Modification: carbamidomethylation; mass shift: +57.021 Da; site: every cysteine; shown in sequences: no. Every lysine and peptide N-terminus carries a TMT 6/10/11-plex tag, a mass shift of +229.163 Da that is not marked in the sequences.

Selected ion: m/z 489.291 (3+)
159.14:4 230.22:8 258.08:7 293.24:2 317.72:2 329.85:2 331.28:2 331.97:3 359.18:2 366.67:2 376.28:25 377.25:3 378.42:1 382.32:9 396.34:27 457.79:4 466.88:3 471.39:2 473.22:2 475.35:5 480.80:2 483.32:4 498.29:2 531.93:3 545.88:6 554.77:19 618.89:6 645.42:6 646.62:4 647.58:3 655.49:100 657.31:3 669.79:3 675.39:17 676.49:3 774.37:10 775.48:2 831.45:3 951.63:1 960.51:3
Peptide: ERFEWLK
Probability correct: 0.99
Modified residues: only the fixed ones
Monoisotopic mass: 1464.8495 Da
Backbone bonds with an ion: 4 of 6
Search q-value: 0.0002
Organism: Paratrimastix pyriformis
Fragment annotation: y1+ = 376.28, y3+ = 675.39, y5+ = 951.63, y6++ = 554.77, b1+ = 359.18, b4++ = 396.34, b3-NH3+ = 645.42, b4-NH3+ = 774.37, b5-NH3+ = 960.51, a1+ = 331.28, imm. W = 159.14, y1+ M+1 = 377.25, y3+ M+1 = 676.49, b4-NH3+ M+1 = 775.48

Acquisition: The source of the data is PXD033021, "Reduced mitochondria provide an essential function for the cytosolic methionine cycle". The analysed material came from Paratrimastix pyriformis. Sample conditions: material: cells; tmt channels: differential centrifugation subcellular fractions (LOPIT). The enzyme used for digestion was trypsin. The peptide ions were fragmented by CID; the mass spectrometer was Orbitrap Fusion. Fragments were measured at unit resolution, so match them within 0.5 m/z.